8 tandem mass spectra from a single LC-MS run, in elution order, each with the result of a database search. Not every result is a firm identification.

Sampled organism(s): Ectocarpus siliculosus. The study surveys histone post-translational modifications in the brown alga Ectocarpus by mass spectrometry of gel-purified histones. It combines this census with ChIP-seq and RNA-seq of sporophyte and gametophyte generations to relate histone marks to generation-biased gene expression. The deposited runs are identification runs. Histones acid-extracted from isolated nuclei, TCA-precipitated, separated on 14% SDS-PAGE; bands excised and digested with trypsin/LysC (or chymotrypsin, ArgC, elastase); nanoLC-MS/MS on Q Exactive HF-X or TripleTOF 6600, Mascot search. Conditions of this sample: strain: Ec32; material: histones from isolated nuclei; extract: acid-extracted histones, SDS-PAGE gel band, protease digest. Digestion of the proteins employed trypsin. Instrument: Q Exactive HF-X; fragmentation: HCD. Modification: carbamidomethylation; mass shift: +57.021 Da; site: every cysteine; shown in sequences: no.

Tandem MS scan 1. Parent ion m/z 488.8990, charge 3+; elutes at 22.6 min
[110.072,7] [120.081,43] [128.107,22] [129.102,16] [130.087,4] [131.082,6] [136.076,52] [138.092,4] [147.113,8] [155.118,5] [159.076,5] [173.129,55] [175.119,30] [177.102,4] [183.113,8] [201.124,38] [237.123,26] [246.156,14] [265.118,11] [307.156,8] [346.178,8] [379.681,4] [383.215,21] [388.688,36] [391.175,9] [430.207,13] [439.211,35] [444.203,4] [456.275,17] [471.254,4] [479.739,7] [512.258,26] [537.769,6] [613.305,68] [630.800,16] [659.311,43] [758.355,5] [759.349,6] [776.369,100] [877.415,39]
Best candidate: FGGEQSGDREVQR
Estimated probability: 85%
Theoretical neutral mass: 1463.6753 Da
Explained intensity: 17%
Protein match: AAA+ ATPase domain-containing protein (Esi_0058_0015, D7G4Q9)
Position in protein: 309-321
Peak identities: 175.119 = y1, 537.769 = y9++, 630.800 = y11++, 659.311 = y12++, 177.102 = a2, 120.081 = imm. F

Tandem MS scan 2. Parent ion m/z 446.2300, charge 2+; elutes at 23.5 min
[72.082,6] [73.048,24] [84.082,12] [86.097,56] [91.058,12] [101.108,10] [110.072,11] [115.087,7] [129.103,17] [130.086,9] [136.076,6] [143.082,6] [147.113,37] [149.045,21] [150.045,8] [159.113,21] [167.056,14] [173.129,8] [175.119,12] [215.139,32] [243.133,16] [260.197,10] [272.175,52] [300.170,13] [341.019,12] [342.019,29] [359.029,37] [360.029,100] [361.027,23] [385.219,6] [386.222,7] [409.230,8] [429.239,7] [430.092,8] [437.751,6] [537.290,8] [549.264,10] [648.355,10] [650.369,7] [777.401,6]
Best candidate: AASISDATR
Estimated probability: 35%
Peak identities: 175.119 = y1, 549.264 = y5, 143.082 = b2, 115.087 = a2, 86.097 = imm. L/I

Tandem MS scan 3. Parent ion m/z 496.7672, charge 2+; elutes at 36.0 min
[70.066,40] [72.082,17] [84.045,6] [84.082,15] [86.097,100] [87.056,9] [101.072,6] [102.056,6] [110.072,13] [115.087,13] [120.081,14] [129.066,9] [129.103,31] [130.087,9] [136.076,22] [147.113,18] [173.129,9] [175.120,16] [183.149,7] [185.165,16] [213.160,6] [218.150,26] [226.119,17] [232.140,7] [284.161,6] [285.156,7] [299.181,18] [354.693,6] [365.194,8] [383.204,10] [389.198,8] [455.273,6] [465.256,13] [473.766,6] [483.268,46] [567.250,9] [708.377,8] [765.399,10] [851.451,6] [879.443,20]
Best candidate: LGGGRVYDR
Estimated probability: 35%
Peak identities: 175.120 = y1, 708.377 = y5, 354.693 = y5++, 765.399 = y6, 383.204 = y6++, 879.443 = y8, 285.156 = b4, 72.082 = imm. V, 86.097 = imm. L/I, 136.076 = imm. Y

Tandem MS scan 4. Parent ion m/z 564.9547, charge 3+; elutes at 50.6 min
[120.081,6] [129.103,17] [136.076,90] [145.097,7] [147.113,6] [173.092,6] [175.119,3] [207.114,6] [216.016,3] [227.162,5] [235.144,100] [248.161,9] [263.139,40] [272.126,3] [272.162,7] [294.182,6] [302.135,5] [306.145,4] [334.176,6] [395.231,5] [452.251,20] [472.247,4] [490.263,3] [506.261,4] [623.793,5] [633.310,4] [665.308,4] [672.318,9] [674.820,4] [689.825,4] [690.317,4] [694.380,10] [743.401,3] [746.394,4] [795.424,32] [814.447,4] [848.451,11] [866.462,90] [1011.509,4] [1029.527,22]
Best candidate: no peptide assigned
Some peaks fit a peptide that may have been co-isolated: VYATEIGFTK, 2+, precursor 564.80. Ions: 147.113 = y1, 248.161 = y2, 263.139 = b2, 334.176 = b3, 395.231 = y3, 452.251 = y4, 694.380 = y6, 795.424 = y7, 866.462 = y8, 1029.527 = y9

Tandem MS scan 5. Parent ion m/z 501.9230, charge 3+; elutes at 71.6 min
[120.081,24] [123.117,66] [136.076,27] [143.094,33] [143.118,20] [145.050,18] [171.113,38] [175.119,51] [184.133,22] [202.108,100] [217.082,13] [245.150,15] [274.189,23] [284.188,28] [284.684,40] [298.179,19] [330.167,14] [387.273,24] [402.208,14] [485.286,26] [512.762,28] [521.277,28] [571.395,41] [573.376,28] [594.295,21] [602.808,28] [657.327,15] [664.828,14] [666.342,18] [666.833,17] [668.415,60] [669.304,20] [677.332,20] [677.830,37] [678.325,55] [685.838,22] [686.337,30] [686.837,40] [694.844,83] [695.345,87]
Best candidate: unidentified

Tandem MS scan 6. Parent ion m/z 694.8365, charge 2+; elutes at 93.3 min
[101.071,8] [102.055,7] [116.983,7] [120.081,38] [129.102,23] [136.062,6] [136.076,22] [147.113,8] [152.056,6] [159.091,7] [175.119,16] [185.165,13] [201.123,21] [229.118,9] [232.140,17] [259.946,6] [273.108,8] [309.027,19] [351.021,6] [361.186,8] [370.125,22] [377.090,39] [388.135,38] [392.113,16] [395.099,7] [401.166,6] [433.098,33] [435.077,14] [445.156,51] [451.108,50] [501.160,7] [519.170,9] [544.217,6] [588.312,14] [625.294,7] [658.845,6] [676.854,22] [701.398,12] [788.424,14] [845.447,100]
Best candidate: unassigned

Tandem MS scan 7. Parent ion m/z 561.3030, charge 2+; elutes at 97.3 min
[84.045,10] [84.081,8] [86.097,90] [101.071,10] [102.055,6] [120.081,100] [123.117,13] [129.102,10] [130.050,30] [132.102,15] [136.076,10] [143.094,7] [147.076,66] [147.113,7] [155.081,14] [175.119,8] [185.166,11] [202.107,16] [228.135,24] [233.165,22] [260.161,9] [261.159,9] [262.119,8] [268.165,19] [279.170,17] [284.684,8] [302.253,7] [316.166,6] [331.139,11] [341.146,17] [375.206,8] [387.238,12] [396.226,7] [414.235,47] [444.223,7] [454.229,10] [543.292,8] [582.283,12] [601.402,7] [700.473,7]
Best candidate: no reliable match

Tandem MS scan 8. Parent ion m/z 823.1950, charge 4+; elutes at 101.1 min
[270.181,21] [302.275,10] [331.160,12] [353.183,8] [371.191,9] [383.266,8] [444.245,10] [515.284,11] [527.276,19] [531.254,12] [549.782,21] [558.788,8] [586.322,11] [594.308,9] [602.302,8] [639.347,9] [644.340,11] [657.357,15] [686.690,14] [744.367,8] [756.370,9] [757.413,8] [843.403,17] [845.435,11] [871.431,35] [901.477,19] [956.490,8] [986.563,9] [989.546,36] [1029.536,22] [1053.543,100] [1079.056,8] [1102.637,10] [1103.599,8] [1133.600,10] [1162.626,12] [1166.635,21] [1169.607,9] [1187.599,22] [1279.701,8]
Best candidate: unassigned
Some peaks fit a peptide that may have been co-isolated: TTGAIAAAPFGSAAILPISWM[+15.9949]YIK, 3+, precursor 822.78. Ions: 331.160 = b4, 444.245 = b5, 515.284 = b6, 586.322 = b7, 657.357 = b8, 756.370 = y5, 843.403 = y6, 901.477 = b10, 956.490 = y7, 1053.543 = y8, 1166.635 = y9, 1187.599 = b14